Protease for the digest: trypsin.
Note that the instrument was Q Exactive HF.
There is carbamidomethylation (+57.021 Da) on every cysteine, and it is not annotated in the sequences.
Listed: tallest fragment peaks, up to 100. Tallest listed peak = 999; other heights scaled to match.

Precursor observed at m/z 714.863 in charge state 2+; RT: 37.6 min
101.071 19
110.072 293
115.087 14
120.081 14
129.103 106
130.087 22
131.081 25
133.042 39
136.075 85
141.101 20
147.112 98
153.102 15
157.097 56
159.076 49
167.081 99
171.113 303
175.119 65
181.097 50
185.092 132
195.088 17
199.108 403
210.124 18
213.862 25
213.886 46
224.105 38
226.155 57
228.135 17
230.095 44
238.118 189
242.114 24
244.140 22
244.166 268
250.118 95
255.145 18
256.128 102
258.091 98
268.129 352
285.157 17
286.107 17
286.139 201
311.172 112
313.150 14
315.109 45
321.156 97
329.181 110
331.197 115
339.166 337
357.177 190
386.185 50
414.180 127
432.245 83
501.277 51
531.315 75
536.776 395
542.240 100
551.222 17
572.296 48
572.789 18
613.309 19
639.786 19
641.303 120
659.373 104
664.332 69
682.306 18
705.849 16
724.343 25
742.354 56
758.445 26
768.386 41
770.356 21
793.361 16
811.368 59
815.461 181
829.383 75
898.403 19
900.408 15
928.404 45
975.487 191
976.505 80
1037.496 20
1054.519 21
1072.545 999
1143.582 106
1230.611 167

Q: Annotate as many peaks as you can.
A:
ion	m/z
y1	147.112
y2	244.166
y3	331.197
y4	432.245
y5	531.315
y6	659.373
y7	758.445
y8	815.461
y9	975.487
y10	1072.545
y10++	536.776
y11	1143.582
y11++	572.296
y12	1230.611
y13++	664.332
b2	199.108
b3	286.139
b4	357.177
b8	770.356
b9	898.403
y1-H2O	129.103
y1-NH3	130.087
y2-H2O	226.155
b2-H2O	181.097
b3-H2O	268.129
b4-H2O	339.166
a2	171.113
a4	329.181
a8	742.354
precursor-H2O++	705.849
int SA-CO	131.081
int GV	157.097
int SA	159.076
int PS-H2O	167.081
int PS	185.092
int VQ	228.135
int PC-CO	230.095
int PSA-H2O	238.118
int PSA	256.128
int PC	258.091
int GVQ	285.157
int PCGV	414.180
int PCGVQ	542.240
int PCGVQV	641.303
immonium Q	101.071
immonium C(cam)	133.042

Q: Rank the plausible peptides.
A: TPSAPCGVQVTSPK (very high, 99%)